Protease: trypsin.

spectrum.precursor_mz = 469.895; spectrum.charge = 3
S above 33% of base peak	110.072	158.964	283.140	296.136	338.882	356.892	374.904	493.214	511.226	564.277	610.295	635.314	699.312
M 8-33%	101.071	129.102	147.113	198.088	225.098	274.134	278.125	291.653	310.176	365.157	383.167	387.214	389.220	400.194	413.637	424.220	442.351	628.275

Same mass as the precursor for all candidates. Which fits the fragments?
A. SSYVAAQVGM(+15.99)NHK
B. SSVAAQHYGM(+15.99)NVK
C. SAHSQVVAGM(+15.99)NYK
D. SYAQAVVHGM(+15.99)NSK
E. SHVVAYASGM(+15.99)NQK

C, SAHSQVVAGM(+15.99)NYK. Matched b and y ions: 1 for A, 3 for B, 9 for C, 1 for D and 3 for E.

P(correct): 0.99
Peak identities:
mz,ion
110.072,imm. H
511.226,b5
635.314,y6-CH4SO
699.312,y6
610.295,b6
493.214,b5-H2O
564.277,y5-CH4SO
296.136,b3
628.275,y5
310.176,y2
383.167,b4
278.125,b3-H2O
147.113,y1
129.102,y1-H2O
225.098,int HS
424.220,y3
365.157,b4-H2O
101.071,imm. Q